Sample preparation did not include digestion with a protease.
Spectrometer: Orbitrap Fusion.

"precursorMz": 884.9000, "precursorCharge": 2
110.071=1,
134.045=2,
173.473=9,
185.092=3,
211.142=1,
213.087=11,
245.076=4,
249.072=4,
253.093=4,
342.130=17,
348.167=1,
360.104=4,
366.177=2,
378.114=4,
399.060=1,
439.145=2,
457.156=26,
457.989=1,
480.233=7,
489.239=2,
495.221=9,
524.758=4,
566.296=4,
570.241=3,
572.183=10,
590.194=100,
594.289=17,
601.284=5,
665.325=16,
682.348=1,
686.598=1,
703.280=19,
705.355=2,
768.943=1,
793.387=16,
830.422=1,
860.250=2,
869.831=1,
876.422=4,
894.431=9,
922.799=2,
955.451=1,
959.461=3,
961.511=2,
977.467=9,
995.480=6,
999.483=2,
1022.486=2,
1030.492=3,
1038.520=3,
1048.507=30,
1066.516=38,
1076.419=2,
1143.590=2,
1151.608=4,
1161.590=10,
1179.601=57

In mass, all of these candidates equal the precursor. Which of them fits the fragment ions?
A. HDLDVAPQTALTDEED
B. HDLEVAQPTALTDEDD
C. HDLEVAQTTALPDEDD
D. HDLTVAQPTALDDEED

HDLEVAQTTALPDEDD (C).

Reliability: confident
Explained peaks:
590.194: y5
1179.601: b11
1066.516: b10
1048.507: b10-H2O
457.156: int. PDED
703.280: y6
594.289: b5
342.130: int. PDE
793.387: b7
665.325: b6
213.087: int. PD
1161.590: b11-H2O
572.183: y5-H2O
894.431: b8
495.221: b4
977.467: b9-H2O
995.480: b9
253.093: b2
245.076: int. DE
249.072: y2
566.296: a5
524.758: b10-H2O++
378.114: y3
360.104: y3-H2O
1151.608: a11
876.422: b8-H2O
185.092: int. PD-CO
1038.520: a10
366.177: b3
489.239: b9-H2O++
134.045: y1
110.071: imm. H
348.167: b3-H2O
211.142: int. LP